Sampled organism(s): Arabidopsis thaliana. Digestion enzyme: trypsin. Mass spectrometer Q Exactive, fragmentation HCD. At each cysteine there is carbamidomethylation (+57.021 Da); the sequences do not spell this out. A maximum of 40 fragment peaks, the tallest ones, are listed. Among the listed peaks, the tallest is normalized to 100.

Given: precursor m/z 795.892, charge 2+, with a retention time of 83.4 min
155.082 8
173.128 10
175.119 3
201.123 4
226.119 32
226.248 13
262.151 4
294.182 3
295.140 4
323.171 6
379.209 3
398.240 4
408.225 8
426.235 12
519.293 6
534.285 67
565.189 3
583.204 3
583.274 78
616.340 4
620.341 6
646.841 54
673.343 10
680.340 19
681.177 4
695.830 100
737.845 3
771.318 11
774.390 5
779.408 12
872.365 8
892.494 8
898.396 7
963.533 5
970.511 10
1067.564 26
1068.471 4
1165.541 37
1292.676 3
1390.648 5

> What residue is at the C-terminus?
Arginine, i.e. R.

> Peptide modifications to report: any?
Yes. Reportable: phosphorylation on S13.

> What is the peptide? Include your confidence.
SIPGAPPVTPAGS(+79.97)FGR
Confidence: probable
Other possibilities: none found

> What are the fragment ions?
155.082 int PG
173.128 a2+
175.119 y1+
201.123 b2+
226.119 int PGA
294.182 int PPV
323.171 int PGAP
379.209 y3+
398.240 a5+
408.225 b5-H2O+
426.235 b5+
519.293 int PGAPPV
534.285 y11-H3PO4++
583.274 y11++
620.341 b7+
646.841 y14-H3PO4++
673.343 y7-H3PO4+
695.830 y14++
771.318 y7+
774.390 y8-H3PO4+
872.365 y8+
970.511 y10-H3PO4+
1067.564 y11-H3PO4+
1165.541 y11+
1292.676 y14-H3PO4+
1390.648 y14+

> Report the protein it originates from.
NPL4-like protein 2 (At2g47970, O82264), residues 92 to 107 (other genes whose proteins hold it: 1).

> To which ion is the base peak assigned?
You are looking at y14++ at m/z 695.830, which corresponds to the last 14 residues (PGAPPVTPAGSFGR), charge 2+.